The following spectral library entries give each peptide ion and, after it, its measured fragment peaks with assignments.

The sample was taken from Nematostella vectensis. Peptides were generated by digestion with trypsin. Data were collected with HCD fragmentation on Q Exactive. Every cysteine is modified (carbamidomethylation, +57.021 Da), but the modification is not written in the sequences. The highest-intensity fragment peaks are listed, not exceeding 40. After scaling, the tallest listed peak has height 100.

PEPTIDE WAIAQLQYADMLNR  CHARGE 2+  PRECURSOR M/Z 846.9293
* Masse 258.124, Int. 100.0 = b2
* Masse 1010.474, Int. 40.9 = y8
* Masse 1322.651, Int. 39.1 = y11
* Masse 1123.557, Int. 38.4 = y9
* Masse 882.413, Int. 37.6 = y7
* Masse 230.129, Int. 30.6 = a2
* Masse 533.287, Int. 29.2 = y4
* Masse 371.208, Int. 27.2 = b3
* Masse 159.092, Int. 25.6 = Imm-W
* Masse 1251.616, Int. 22.7 = y10
* Masse 719.350, Int. 20.8 = y6
* Masse 242.150, Int. 19.6 = internal-QL
* Masse 130.065, Int. 17.7
* Masse 313.187, Int. 16.5 = internal-IAQ
* Masse 129.102, Int. 13.8
* Masse 175.119, Int. 13.3 = y1
* Masse 136.076, Int. 12.4 = Imm-Y
* Masse 648.312, Int. 11.8 = y5
* Masse 185.129, Int. 11.7 = internal-AI
* Masse 993.450, Int. 11.0 = y8-NH3
* Masse 200.103, Int. 10.5 = internal-AQ
* Masse 298.140, Int. 9.7
* Masse 268.166, Int. 9.7
* Masse 158.096, Int. 9.4
* Masse 1435.732, Int. 9.4 = y12
* Masse 442.246, Int. 9.3 = b4
* Masse 241.097, Int. 9.2
* Masse 120.081, Int. 9.2
* Masse 939.958, Int. 8.0
* Masse 1009.500, Int. 7.4
* Masse 326.186, Int. 7.4
* Masse 157.134, Int. 7.1 = internal-AI-CO
* Masse 570.307, Int. 7.1 = b5
* Masse 1234.585, Int. 7.0 = y10-NH3
* Masse 289.162, Int. 6.9 = y2
* Masse 992.459, Int. 6.7 = y8-H2O
* Masse 402.246, Int. 6.3 = y3
* Masse 1136.594, Int. 6.1
* Masse 553.277, Int. 5.5 = b5-NH3
* Masse 147.113, Int. 5.2
Confidence: high, 99%

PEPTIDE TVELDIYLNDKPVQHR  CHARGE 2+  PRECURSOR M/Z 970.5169
* Masse 764.450, Int. 100.0 = y6
* Masse 636.355, Int. 83.9 = y5
* Masse 173.129, Int. 76.8 = a2
* Masse 330.166, Int. 72.7 = b3
* Masse 201.124, Int. 63.9 = b2
* Masse 1269.675, Int. 55.9 = y10
* Masse 175.119, Int. 35.9 = y1
* Masse 993.531, Int. 27.9 = y8
* Masse 1106.604, Int. 27.9 = y9
* Masse 1497.767, Int. 27.3 = y12
* Masse 558.276, Int. 25.1 = b5
* Masse 963.005, Int. 23.4
* Masse 140.047, Int. 21.7
* Masse 870.965, Int. 20.9
* Masse 960.176, Int. 19.1
* Masse 1781.946, Int. 18.5
* Masse 577.505, Int. 18.3
* Masse 1395.305, Int. 17.6
* Masse 540.260, Int. 17.5 = b5-H2O
* Masse 138.056, Int. 16.5
* Masse 535.676, Int. 15.5
* Masse 391.246, Int. 15.2
* Masse 226.121, Int. 15.1
* Masse 238.075, Int. 14.8
* Masse 266.079, Int. 14.0
* Masse 406.929, Int. 13.9
* Masse 358.161, Int. 13.7 = internal-ELD
* Masse 187.458, Int. 13.7
* Masse 160.715, Int. 12.7
* Masse 169.931, Int. 12.2
Confidence: high, 99%

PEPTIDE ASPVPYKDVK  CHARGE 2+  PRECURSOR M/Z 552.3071
* Masse 749.419, Int. 100.0 = y6
* Masse 169.134, Int. 96.9 = internal-PV-CO
* Masse 246.181, Int. 51.0 = y2
* Masse 197.128, Int. 48.6 = internal-PV
* Masse 129.102, Int. 31.9 = y1-H2O
* Masse 147.113, Int. 24.6 = y1
* Masse 238.119, Int. 22.6 = b3-H2O
* Masse 131.082, Int. 21.3 = a2
* Masse 375.213, Int. 21.1 = y6^2
* Masse 504.245, Int. 19.3 = internal-PYKD
* Masse 159.077, Int. 16.9 = b2
* Masse 473.275, Int. 15.3 = y8^2
* Masse 298.096, Int. 14.9
* Masse 218.150, Int. 14.7
* Masse 256.129, Int. 14.3 = b3
* Masse 397.165, Int. 13.9
* Masse 84.081, Int. 12.9 = Imm-K-NH3
* Masse 603.313, Int. 12.7 = internal-PYKDV
* Masse 945.539, Int. 10.8 = y8
* Masse 140.047, Int. 10.2
* Masse 110.072, Int. 9.8
* Masse 130.086, Int. 9.7 = y1-NH3
* Masse 389.219, Int. 8.7 = internal-PYK
* Masse 327.203, Int. 8.4
* Masse 379.155, Int. 8.3
* Masse 793.346, Int. 7.3
* Masse 510.227, Int. 7.2
* Masse 288.145, Int. 7.2
* Masse 420.209, Int. 7.2
* Masse 345.164, Int. 7.0
* Masse 227.102, Int. 7.0
* Masse 199.108, Int. 7.0
* Masse 638.270, Int. 7.0
* Masse 858.434, Int. 6.8 = b8
* Masse 620.261, Int. 6.6
* Masse 516.790, Int. 6.4 = y9^2
* Masse 185.092, Int. 6.0 = internal-SP
* Masse 596.351, Int. 5.4
* Masse 780.440, Int. 5.3
* Masse 83.061, Int. 5.1
Confidence: high, 99%

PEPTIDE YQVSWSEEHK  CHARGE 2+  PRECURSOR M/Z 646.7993
* Masse 136.076, Int. 100.0 = Imm-Y
* Masse 292.129, Int. 84.8 = b2
* Masse 181.097, Int. 46.9
* Masse 1001.470, Int. 42.8 = y8
* Masse 902.397, Int. 36.5 = y7
* Masse 129.102, Int. 34.0 = y1-H2O
* Masse 275.103, Int. 18.3 = b2-NH3
* Masse 629.286, Int. 17.4 = y5
* Masse 284.172, Int. 16.9 = y2
* Masse 815.369, Int. 13.4 = y6
* Masse 147.113, Int. 10.6 = y1
* Masse 110.071, Int. 10.2 = Imm-H
* Masse 216.134, Int. 9.6
* Masse 614.334, Int. 9.6
* Masse 637.301, Int. 9.2
* Masse 391.196, Int. 7.2 = b3
* Masse 266.161, Int. 6.7 = y2-H2O
* Masse 556.760, Int. 5.6 = y9-NH3^2
* Masse 214.155, Int. 5.3
* Masse 244.165, Int. 5.3
* Masse 983.449, Int. 5.0 = y8-H2O
* Masse 197.128, Int. 4.9
* Masse 899.482, Int. 4.7
* Masse 556.261, Int. 4.7 = y9-H2O^2
* Masse 264.134, Int. 4.7 = a2
* Masse 1112.494, Int. 4.6 = y9-NH3
* Masse 542.255, Int. 4.4 = y4
* Masse 210.025, Int. 4.3
* Masse 629.779, Int. 4.3
* Masse 133.043, Int. 4.2
* Masse 200.139, Int. 4.1
* Masse 834.430, Int. 4.1
* Masse 130.086, Int. 4.0 = y1-NH3
* Masse 1050.453, Int. 4.0
* Masse 101.071, Int. 3.9 = Imm-Q
* Masse 181.061, Int. 3.9
* Masse 756.294, Int. 3.8
* Masse 311.171, Int. 3.8
* Masse 590.311, Int. 3.8
* Masse 855.360, Int. 3.8
Confidence: high, 99%